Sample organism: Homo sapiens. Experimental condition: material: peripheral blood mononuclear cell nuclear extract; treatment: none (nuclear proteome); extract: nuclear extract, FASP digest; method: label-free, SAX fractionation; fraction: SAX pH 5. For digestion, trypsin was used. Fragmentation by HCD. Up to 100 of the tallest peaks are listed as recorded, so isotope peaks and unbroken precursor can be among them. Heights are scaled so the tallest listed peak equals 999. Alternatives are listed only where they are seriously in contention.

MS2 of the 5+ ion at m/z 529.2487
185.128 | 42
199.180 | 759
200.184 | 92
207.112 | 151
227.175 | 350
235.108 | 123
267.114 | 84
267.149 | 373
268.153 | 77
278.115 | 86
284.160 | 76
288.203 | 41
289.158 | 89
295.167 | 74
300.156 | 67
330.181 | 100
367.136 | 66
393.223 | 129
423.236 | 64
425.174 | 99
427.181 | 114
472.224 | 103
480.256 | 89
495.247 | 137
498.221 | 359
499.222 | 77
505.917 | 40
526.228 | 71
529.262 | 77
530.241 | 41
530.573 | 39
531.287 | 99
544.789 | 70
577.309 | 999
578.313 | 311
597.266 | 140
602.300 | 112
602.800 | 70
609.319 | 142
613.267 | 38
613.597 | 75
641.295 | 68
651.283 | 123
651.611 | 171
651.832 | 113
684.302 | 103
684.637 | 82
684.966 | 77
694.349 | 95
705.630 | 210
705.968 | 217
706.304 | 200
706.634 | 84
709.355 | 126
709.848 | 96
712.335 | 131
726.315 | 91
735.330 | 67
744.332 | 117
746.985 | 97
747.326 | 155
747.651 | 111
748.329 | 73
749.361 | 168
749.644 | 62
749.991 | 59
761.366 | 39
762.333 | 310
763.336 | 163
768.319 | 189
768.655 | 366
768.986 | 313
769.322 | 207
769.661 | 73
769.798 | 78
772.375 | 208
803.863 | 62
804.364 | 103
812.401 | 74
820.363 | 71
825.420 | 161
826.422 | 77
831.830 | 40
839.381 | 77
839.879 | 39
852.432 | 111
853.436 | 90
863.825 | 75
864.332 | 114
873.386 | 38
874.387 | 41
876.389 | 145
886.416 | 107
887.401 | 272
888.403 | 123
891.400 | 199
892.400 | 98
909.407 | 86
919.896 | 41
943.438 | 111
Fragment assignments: 393.223 y3 +FAR, 480.256 y4 +S, 577.309 y5 +P, 289.158 y5^2+, 749.361 y7 +GD, 886.416 y8 +H, 943.438 y9 +G, 472.224 y9^2+, 735.330 y13^2+, 803.863 y14^2+ +H, 839.381 y15^2+ +A, 613.267 y16^3+ +C(cam), 651.283 y17^3+ +N, 705.630 y18^3+ +Y, 768.319 y20^3+ +GM, 227.175 b2 +IL, 199.180 a2, 367.136 internal GHGD, 200.184 a2 iso1, 578.313 y5 iso1, 613.597 y16^3+ iso1, 705.968 y18^3+ iso1, 706.304 y18^3+ iso2, 706.634 y18^3+ iso3, 768.655 y20^3+ iso1, 768.986 y20^3+ iso2, 769.322 y20^3+ iso3, 804.364 y14^2+ iso1, 839.879 y15^2+ iso1
Peptide: ILIGMYNC(cam)AHEM(ox)LHGHGDPSFAR - secure
Modifications: carbamidomethylation on C8 and oxidation on M12; Molecular formula: C114H172N34O33S3; Calculated monoisotopic mass: 2641.1988 Da; Precursor mass error: +3.1 ppm; Cleavages seen: 14 of 22; Source protein: Nck-associated protein 1-like (NCKAP1L, P55160); Residues: 153-175; Species: Homo sapiens; Observed mass: 2641.207 Da; Order not shown by the fragments: G4-M5, E11-H14, G17-D18, F21-R23